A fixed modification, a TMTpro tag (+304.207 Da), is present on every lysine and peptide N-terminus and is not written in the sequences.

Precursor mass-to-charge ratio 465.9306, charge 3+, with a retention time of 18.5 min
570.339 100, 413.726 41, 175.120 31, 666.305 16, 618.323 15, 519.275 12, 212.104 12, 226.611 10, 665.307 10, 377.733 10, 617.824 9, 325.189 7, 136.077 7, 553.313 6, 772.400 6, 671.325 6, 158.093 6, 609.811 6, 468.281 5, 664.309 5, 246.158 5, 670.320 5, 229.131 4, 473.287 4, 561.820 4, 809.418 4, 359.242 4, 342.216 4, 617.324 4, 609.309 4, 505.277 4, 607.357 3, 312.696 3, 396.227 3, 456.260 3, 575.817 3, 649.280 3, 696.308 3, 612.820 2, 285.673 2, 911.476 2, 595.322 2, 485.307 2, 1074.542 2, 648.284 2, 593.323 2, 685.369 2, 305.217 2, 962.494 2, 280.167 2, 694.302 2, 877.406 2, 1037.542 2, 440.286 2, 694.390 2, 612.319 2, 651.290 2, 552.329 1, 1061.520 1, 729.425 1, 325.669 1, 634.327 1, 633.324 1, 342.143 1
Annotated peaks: immonium Y = 136.077; y1-NH3 = 158.093; y1 = 175.120; internal PN = 212.104; y2-NH3 = 229.131; y2 = 246.158; y5^2+ = 285.673; cleaved tag = 305.217; b2^2+ = 312.696; internal PNL = 325.189; y3-NH3 = 342.216; y3 = 359.242; internal PNLA = 396.227; b4^2+ = 413.726; a1 = 440.286; y4-NH3 = 456.260; b1 = 468.281; y4 = 473.287; b6^2+ = 519.275; y5-NH3 = 553.313; y5 = 570.339; b7^2+ = 575.817; b2-NH3 = 607.357; y6 = 685.369; b3-NH3 = 694.390; y7 = 772.400; b4-NH3 = 809.418; y8-NH3 = 911.476; b6 = 1037.542
Top hit: YRSDPNLAR
How sure: 0.99
Mods: only the fixed ones; Formula: C54[13C]7H99N17[15N]2O18; Calculated mass: 1394.7591 Da; Explained intensity: 67%; Bond coverage: 8 of 8; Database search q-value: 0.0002

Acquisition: Sample: Mus musculus. The study examines how protein solubility changes in mouse neocortex during aging, profiling the insoluble proteome (insolubilome) as a readout of proteostasis. Neocortex tissue fractions from mice of different ages were labelled with 18-plex TMT, pooled and fractionated, so every run contains all conditions. Conditions of this sample: run type: fraction series; material: neocortex; fraction: basic pH fraction 54. Digestion of the proteins employed trypsin. Precursors were fragmented using HCD; instrument: Orbitrap Exploris 480.